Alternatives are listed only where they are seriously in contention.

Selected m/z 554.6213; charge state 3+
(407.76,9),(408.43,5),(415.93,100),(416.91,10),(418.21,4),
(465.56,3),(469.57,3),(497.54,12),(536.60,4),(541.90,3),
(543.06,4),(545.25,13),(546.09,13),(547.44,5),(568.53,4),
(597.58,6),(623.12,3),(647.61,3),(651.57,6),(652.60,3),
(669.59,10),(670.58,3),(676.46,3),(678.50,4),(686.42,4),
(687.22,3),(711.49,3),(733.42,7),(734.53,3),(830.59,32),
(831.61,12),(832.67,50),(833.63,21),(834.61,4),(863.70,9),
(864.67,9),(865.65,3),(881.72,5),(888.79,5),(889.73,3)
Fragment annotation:
ion	m/z
y4	547.44
y5	676.46
y6	733.42
y7	830.59
y7^2	415.93
y8^2	497.54
y10^2	597.58
b4	469.57
b5	568.53
b6	669.59
b7	832.67
b8^2	465.56
b11^2	623.12
b6-H2O	651.57
b6 iso1	670.58
y6 iso1	734.53
y7 iso1	831.61
b7 iso1	833.63
Rank 1: KNLIVTYPGEEQDR, 0.99
Monoisotopic mass: 1660.8420 Da
Precursor mass error: +0.0 ppm
Explained intensity: 70%
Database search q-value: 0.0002
Stretches of unproven order: K1-I4, Q12-R14

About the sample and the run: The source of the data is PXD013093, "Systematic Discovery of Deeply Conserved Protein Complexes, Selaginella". Taxon: Selaginella moellendorffii. Recorded for this sample: run type: fraction series; material: green tissue; extract: native protein extract, size exclusion chromatography; fraction: SEC fraction 23. Proteins were digested with trypsin. Spectrometer: Orbitrap Fusion Lumos. Fragments were measured at unit resolution, so match them within 0.5 m/z.